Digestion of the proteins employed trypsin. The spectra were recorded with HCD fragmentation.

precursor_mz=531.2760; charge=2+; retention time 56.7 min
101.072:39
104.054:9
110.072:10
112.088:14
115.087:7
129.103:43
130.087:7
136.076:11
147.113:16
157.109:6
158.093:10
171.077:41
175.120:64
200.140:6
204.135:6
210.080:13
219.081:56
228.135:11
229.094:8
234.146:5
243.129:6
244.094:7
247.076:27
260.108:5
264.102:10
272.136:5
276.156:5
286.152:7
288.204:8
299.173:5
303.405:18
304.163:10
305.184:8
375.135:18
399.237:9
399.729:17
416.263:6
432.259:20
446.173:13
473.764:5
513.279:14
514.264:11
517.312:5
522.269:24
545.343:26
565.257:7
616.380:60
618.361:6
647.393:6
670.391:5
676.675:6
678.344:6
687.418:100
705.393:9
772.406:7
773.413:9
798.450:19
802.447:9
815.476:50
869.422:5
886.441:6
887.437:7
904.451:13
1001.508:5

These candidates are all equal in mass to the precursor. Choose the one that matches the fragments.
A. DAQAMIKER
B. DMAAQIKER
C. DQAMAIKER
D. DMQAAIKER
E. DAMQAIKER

Select D (DMQAAIKER).

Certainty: high, 99%
Fragment matches: [(175.120, "y1"), (304.163, "y2"), (432.259, "y3"), (545.343, "y4"), (616.380, "y5"), (687.418, "y6"), (815.476, "y7"), (473.764, "y8^2+"), (247.076, "b2"), (375.135, "b3"), (446.173, "b4"), (887.437, "b8"), (157.109, "y1-H2O"), (158.093, "y1-NH3"), (286.152, "y2-H2O"), (670.391, "y6-NH3"), (798.450, "y7-NH3"), (399.237, "y7-H2O^2+"), (399.729, "y7-NH3^2+"), (869.422, "b8-H2O"), (219.081, "a2"), (522.269, "parent-H2O^2+"), (260.108, "internal MQ"), (101.072, "imm(Q)"), (104.054, "imm(M)"), (112.088, "imm(R-NH3)")]